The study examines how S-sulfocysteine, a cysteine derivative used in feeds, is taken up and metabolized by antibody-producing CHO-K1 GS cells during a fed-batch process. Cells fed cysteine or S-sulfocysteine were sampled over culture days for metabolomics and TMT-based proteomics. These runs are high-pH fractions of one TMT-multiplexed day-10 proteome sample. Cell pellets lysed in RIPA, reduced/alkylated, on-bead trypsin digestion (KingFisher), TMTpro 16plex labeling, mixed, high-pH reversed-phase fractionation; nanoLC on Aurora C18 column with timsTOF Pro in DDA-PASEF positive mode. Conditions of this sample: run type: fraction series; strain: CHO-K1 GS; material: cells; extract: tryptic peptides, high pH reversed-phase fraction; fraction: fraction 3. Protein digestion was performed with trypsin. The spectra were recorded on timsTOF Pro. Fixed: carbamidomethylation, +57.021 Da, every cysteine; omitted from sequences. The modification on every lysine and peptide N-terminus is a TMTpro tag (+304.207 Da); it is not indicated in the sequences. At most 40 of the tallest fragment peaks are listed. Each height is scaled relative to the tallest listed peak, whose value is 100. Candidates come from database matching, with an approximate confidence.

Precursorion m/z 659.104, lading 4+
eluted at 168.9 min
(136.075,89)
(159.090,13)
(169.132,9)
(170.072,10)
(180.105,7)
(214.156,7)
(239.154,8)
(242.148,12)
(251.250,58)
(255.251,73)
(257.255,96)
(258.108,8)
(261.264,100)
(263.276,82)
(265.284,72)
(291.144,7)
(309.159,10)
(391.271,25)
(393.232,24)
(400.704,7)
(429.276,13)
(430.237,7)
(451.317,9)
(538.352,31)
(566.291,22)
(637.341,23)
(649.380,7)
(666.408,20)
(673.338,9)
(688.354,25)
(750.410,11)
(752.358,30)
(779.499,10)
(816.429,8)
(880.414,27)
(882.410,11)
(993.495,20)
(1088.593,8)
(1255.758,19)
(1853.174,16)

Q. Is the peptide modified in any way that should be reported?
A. Yes. The peptide carries the following: oxidation on M2.

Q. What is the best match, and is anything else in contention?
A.
* NM(ox)ADQIIQEIYSQIQSK (99%)

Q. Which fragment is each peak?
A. {"imm. Y": 136.075, "y1": 451.317, "y2": 538.352, "b2": 566.291, "b3": 637.341, "y3-NH3": 649.380, "y3": 666.408, "b4-CH4SO": 688.354, "b4": 752.358, "y4": 779.499, "b5": 880.414, "b6": 993.495}

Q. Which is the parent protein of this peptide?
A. Transketolase (Tkt, G3GUU5), residues 265 to 281.